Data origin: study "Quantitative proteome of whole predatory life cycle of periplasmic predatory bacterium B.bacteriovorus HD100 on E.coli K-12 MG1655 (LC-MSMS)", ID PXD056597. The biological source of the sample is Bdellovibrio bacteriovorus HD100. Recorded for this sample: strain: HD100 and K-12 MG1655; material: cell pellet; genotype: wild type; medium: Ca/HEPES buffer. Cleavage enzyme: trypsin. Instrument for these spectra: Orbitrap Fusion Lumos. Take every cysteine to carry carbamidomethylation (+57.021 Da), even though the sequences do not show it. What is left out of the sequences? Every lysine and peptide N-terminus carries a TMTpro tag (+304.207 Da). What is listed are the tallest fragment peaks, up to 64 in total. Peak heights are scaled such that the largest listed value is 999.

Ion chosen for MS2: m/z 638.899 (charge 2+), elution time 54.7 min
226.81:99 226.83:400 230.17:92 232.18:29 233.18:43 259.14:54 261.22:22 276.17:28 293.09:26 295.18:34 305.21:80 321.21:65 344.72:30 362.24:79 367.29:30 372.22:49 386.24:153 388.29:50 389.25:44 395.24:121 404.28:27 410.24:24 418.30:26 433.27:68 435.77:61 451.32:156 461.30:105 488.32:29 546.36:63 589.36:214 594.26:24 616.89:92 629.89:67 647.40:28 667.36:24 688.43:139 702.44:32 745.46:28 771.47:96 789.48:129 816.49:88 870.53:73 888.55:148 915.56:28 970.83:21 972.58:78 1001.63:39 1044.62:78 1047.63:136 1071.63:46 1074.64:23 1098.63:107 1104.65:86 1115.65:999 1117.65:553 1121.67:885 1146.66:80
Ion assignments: 276.17 = y2 +TR, 389.25 = y3 +I, 488.32 = y4 +V, 295.18 = y5^2+ +T, 344.72 = y6^2+ +V, 816.49 = y7 +Q, 915.56 = y8 +V, 362.24 = b1 +G, 461.30 = b2 +V, 589.36 = b3 +Q, 688.43 = b4 +V, 789.48 = b5 +T, 888.55 = b6 +V, 1001.63 = b7 +I, 259.14 = y2-NH3, 372.22 = y3-NH3, 771.47 = b5-H2O, 870.53 = b6-H2O, 629.89 = parent-H2O^2+, 305.21 = cleaved tag
Likeliest peptide: GVQVTVITR - firm
Formula: C50[13C]7H102N14[15N]2O16; Bonds covered: 7 of 8; From protein: Phospholipase D family protein (Bd1516, Q6MMV7); Taxon: Bdellovibrio bacteriovorus